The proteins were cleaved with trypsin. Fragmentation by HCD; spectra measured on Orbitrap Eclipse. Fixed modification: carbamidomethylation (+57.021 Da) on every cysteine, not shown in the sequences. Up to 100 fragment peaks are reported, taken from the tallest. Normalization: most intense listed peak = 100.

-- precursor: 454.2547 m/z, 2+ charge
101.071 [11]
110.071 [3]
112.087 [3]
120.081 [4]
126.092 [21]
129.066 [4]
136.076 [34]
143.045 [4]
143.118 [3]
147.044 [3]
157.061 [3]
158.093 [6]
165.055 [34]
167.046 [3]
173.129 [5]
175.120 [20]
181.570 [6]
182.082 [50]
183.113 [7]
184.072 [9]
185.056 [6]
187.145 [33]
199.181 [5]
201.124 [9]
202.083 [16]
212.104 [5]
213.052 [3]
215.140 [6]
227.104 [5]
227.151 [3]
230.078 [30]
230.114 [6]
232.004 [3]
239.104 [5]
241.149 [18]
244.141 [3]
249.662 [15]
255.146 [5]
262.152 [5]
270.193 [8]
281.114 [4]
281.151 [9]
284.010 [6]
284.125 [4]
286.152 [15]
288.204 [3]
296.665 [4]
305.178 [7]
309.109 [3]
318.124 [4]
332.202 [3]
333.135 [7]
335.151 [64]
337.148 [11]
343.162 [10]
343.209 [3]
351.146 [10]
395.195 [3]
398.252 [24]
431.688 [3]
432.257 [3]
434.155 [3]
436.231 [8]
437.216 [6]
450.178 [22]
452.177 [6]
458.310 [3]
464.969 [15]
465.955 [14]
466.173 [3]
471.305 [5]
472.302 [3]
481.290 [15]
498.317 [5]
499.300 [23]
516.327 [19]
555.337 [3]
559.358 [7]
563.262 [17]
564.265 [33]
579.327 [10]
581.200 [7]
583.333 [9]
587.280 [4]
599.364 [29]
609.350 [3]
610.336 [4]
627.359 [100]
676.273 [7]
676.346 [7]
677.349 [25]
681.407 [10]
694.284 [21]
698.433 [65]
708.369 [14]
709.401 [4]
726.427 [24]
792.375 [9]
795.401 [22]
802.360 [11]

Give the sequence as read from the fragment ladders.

Precursor record: m/z 454.2547 | charge 2+ | neutral mass 906.495 Da.

The b-ion series, read from the N-terminus, with a start of 1.007 (one proton):
b2 270.193: +269.186 = possibly L/I + R
b3 398.252: +128.059 = Q
b4 499.300: +101.048 = T
b5 627.359: +128.059 = Q
b6 726.427: +99.068 = V
Subtract the last b ion from the whole peptide (MH+, less water): 163.06 = Y

These steps get as far as <gap 269.186>QTQVY, leaving the gaps open.

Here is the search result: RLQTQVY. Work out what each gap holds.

269.186 = RL (calculated 269.185)
Peptide mass: 906.492 Da (calculated).

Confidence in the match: very likely, 95%
Marked peaks: 101.071 (Imm-Q), 112.087 (Imm-R-NH3), 136.076 (Imm-Y), 182.082 (y1), 241.149 (b4-H2O++), 270.193 (b2), 281.151 (y2), 305.178 (b5-H2O++), 398.252 (b3), 471.305 (a4), 481.290 (b4-H2O), 499.300 (b4), 599.364 (a5), 609.350 (b5-H2O), 610.336 (b5-NH3), 627.359 (b5), 698.433 (a6), 709.401 (b6-NH3), 726.427 (b6)